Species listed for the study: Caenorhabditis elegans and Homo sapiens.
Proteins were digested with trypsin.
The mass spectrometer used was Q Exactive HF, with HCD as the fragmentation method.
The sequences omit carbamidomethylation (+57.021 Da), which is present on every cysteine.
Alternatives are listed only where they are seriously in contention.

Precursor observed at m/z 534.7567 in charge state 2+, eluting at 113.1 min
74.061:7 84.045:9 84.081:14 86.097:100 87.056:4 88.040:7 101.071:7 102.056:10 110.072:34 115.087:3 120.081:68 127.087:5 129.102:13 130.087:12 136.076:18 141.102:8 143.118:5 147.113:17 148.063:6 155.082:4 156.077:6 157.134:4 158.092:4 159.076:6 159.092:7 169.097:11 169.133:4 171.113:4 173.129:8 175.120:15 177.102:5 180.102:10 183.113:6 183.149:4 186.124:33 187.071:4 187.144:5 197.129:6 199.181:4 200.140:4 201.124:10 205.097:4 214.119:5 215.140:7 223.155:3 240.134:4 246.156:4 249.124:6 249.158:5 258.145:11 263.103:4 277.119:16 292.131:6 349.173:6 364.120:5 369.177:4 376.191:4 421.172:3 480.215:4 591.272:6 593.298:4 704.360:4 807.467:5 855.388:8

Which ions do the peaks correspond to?
- y1, 147.11
- y3, 349.17
- y4, 480.22
- y5, 593.30
- y7, 855.39
- b2, 214.12
- y1-H2O, 129.10
- y1-NH3, 130.09
- a1, 87.06
- a2, 186.12
- int FD, 263.10
- K-NH3 immonium, 84.08
- L/I immonium, 86.10
- D immonium, 88.04
- F immonium, 120.08

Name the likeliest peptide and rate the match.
{"NVFDLMSDK": 0.98}

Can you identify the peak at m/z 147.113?
It is y1 at m/z 147.113: the last residue (K), charge 1+.

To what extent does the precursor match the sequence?
Error in ppm: +2.9 (calculated m/z 534.7551).